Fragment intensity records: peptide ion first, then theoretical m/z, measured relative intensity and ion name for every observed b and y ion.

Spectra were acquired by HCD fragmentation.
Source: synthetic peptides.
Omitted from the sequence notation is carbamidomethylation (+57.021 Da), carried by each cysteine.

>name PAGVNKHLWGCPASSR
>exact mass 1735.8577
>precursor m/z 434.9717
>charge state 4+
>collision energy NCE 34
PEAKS
	169.097(0.24) "b2"
	175.119(0.23) "y1"
	226.119(0.14) "b3"
	259.140(0.34) "y5^2"
	262.151(0.11) "y2"
	325.187(0.05) "b4"
	335.187(0.02) "b9^3"
	349.183(1.00) "y3"
	352.696(0.03) "b7^2"
	354.194(0.03) "b10^3"
	407.538(0.03) "b11^3"
	409.238(0.07) "b8^2"
	420.220(0.60) "y4"
	439.230(0.04) "b5"
	439.889(0.01) "b12^3"
	502.277(0.08) "b9^2"
	517.273(0.89) "y5"
	530.788(0.11) "b10^2"
	567.325(0.04) "b6"
	610.803(0.14) "b11^2"
	704.384(0.02) "b7"
	734.325(0.02) "y7"
	817.468(0.05) "b8"
	920.404(0.01) "y8"
	1060.569(0.01) "b10"

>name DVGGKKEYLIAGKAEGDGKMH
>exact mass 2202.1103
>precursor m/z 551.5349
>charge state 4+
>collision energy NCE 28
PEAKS
	156.077(0.43) "y1"
	215.103(0.23) "b2"
	236.620(0.03) "y4^2"
	272.124(0.02) "b3"
	287.117(0.04) "y2"
	322.645(0.01) "y6^2"
	357.693(0.01) "b7^2"
	405.205(0.06) "y12^3"
	422.685(0.04) "y8^2"
	457.241(0.02) "b5"
	472.234(0.04) "y4"
	486.732(0.04) "y9^2"
	495.766(0.02) "b9^2"
	515.243(0.16) "y10^2"
	540.268(0.05) "y15^3"
	550.761(0.56) "y11^2"
	607.303(0.47) "y12^2"
	625.665(0.02) "y17^3"
	644.282(0.09) "y6"
	644.672(0.03) "y18^3"
	663.679(1.00) "y19^3"
	663.845(0.07) "y13^2"
	680.385(0.03) "b13^2"
	683.354(0.04) "b20^3"
	696.702(0.03) "y20^3"
	714.378(0.02) "b7"
	745.377(0.04) "y14^2"
	773.325(0.04) "y7"
	844.362(0.11) "y8"
	873.946(0.02) "y16^2"
	877.441(0.03) "b8"
	990.525(0.05) "b9"

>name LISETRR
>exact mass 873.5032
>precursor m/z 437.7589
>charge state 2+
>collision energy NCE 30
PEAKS
	175.119(1.00) "y1"
	227.175(0.33) "b2"
	314.207(0.04) "b3"
	324.675(0.34) "y5^2"
	381.217(0.57) "y6^2"
	432.268(0.14) "y3"
	561.310(0.03) "y4"
	648.342(0.87) "y5"
	700.399(0.34) "b6"

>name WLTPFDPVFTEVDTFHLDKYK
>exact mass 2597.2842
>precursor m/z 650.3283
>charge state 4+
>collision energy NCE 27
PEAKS
	147.113(0.02) "y1"
	300.171(0.04) "b2"
	401.218(0.08) "b3"
	499.252(0.03) "y12^3"
	526.282(0.04) "y8^2"
	548.275(0.03) "y13^3"
	613.649(0.16) "y15^3"
	633.330(0.17) "y10^2"
	645.340(0.03) "b5"
	697.851(0.17) "y11^2"
	733.365(0.07) "y18^3"
	748.375(0.41) "y12^2"
	760.366(0.28) "b6"
	767.048(0.09) "y19^3"
	803.441(0.03) "y6"
	821.909(1.00) "y13^2"
	857.419(0.08) "b7"
	871.443(0.03) "y14^2"
	919.970(0.09) "y15^2"
	956.488(0.14) "b8"
	1166.584(0.03) "y9"